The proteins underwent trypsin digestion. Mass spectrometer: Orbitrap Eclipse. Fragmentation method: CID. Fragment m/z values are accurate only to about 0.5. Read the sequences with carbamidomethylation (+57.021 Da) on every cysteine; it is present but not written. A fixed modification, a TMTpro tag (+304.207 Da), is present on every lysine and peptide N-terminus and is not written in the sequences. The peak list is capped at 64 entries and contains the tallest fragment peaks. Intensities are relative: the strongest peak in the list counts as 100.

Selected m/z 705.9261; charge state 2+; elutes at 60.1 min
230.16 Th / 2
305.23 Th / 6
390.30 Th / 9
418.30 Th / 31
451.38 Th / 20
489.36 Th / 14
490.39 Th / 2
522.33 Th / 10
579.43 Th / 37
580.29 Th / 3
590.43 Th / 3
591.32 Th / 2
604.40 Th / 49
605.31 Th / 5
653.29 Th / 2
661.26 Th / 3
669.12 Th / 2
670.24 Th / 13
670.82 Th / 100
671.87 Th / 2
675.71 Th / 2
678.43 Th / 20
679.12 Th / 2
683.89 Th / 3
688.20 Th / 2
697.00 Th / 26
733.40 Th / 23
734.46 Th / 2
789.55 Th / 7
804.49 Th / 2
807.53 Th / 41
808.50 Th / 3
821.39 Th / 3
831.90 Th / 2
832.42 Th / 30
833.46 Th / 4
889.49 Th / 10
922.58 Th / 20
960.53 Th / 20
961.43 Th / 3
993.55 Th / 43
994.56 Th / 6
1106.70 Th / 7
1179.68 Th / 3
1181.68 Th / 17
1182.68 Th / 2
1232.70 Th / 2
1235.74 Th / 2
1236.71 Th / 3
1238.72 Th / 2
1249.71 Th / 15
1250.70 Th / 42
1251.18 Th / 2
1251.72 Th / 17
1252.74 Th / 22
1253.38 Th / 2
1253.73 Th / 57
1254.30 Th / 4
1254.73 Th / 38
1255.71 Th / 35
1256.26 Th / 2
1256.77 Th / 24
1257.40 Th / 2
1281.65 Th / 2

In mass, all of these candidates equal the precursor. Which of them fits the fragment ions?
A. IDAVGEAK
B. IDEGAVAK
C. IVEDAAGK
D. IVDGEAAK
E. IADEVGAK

E

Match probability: 0.99
Peak identities:
- y1, 451.38
- y2, 522.33
- y3, 579.43
- y4, 678.43
- y5, 807.53
- y6, 922.58
- y7, 993.55
- b1, 418.30
- b2, 489.36
- b3, 604.40
- b4, 733.40
- b5, 832.42
- b6, 889.49
- b7, 960.53
- y5-H2O, 789.55
- a1, 390.30
- a5, 804.49
- precursor-H2O^2, 697.00
- b2 13C, 490.39
- y3 13C, 580.29
- b3 13C, 605.31
- b4 13C, 734.46
- y5 13C, 808.50
- b5 13C, 833.46
- b7 13C, 961.43
- y7 13C, 994.56